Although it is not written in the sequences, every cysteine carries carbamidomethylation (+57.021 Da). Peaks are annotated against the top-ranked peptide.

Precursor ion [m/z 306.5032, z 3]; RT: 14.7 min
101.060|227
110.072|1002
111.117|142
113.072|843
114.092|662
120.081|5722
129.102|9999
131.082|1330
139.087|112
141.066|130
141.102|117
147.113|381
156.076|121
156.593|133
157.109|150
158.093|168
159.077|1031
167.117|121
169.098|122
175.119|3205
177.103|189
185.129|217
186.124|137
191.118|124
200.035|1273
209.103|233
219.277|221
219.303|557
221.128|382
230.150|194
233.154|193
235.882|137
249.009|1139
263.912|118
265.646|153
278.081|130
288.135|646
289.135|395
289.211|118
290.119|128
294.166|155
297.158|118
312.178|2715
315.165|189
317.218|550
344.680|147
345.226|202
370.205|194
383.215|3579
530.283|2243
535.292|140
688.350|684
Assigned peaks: y_1 175.119; y_2 312.178; y_2 2+ 156.593; y_3 383.215; y_4 530.283; y_4 2+ 265.646; y_6 688.350; y_6 2+ 344.680; b_2 230.150; b_5 535.292; y_1-H2O 157.109; y_1-NH3 158.093; y_2-H2O 294.166; b_4-H2O 370.205; internal GT-CO 131.082; internal GT-H2O 141.066; internal GT 159.077; internal KG 186.124; internal AH 209.103; imm(H) 110.072; imm(F) 120.081
Top candidate: TKGTFAHR
Match confidence: near certain
Not ruled out: none
Mods: none
Formula: C40H64N14O11
Precursor mass error: -0.1 ppm
Intensity explained: 54%
Backbone bonds with an ion: 5 of 7
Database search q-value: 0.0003
Taxon: Homo sapiens
Measured neutral mass: 916.488 Da
Residues the ladder does not order: T1-K2, G3-T4

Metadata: The sample comes from Homo sapiens. Sample conditions: material: HDL from plasma; clinical group: hemodialysis, non-diabetic. Digestion enzyme: trypsin. The instrument in this experiment was Q Exactive.